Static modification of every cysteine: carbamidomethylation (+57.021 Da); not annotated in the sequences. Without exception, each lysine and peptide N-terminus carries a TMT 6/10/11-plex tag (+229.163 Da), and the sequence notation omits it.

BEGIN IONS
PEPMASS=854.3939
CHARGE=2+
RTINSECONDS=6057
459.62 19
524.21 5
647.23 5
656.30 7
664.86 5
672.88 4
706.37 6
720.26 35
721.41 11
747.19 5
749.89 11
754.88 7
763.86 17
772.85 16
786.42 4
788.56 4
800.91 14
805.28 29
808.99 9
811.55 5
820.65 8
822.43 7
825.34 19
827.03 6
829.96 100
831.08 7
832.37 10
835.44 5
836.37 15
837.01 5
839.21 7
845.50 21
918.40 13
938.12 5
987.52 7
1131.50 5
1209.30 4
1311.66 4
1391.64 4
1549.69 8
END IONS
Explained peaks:
- b6++, 459.62
- b4+, 647.23
- b9++, 656.30
- b10++, 720.26
- b11++, 763.86
- b5-NH3+, 786.42
- precursor-H2O++, 845.50
- b6+, 918.40
- b8-NH3+, 1131.50
- b9+, 1311.66
- y11+, 1391.64
Putative IDs:
* SGCIRDETYQSY (very high)
Modified residues: only the fixed ones
Explained intensity: 28%
Cleavages seen: 6 of 11
Precursor neutral mass: 1706.773 Da
Peptide ends: one end was not made by the enzyme
Order not fixed by the main ion series: G2-I4, R5-D6, E7-Y9

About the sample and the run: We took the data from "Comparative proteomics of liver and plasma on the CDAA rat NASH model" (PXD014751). The sample originates from Rattus norvegicus. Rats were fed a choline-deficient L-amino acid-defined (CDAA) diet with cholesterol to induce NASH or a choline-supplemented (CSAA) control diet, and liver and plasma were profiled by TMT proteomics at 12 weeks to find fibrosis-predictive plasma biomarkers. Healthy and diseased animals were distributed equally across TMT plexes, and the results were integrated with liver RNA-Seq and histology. Conditions of this sample: strain: Han Wistar (RjHan:WI); time: 12 weeks on diet; diet: CDAA and CSAA animals mixed in one TMT plex. Digestion: trypsin. The fragmentation method was CID, and the measurements were made on Orbitrap Fusion Lumos. The fragment scans are low resolution (about ±0.5 m/z).